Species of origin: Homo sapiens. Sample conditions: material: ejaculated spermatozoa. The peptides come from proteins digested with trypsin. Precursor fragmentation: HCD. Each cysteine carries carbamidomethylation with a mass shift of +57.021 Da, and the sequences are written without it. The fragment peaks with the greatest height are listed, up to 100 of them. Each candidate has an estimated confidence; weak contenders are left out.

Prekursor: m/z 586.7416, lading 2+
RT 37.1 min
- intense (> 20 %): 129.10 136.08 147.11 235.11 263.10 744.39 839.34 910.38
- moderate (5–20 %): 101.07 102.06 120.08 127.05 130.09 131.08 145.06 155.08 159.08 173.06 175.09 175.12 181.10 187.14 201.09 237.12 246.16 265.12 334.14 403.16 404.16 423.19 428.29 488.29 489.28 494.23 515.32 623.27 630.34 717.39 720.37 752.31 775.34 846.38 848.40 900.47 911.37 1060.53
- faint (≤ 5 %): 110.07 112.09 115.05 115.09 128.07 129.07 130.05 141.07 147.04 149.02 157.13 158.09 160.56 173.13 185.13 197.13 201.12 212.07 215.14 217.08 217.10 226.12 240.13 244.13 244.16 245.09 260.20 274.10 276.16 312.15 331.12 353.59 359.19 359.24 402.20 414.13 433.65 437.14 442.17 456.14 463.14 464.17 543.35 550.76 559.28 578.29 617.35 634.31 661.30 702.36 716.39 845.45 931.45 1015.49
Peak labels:
y1 +K: 147.11
y2 +E: 276.16
y3 +M[Oxidation]: 423.19
y4 +A: 494.23
y5 +E: 623.27
y6 +E: 752.31
y7 +S: 839.34
y8 +A: 910.38
b2 +DF: 263.10
b3 +A: 334.14
y1-H2O: 129.10
y1-NH3: 130.09
y3-CH4SO: 359.19
y7-CH4SO: 775.34
y8-CH4SO: 846.38
b2-H2O: 245.09
b4-H2O: 403.16
a2: 235.11
imm(E): 102.06
imm(F): 120.08
Proposed sequence: DFASEEAM[Oxidation]EK 99%
Mods: oxidation on M8 | Chemical formula: C48H73N11O21S | Theoretical neutral mass: 1171.4703 Da | Precursor mass error: -1.4 ppm | Bonds covered: 8 of 9 | Neutral mass: 1171.469 Da | Order not fixed by the main ion series: D1-F2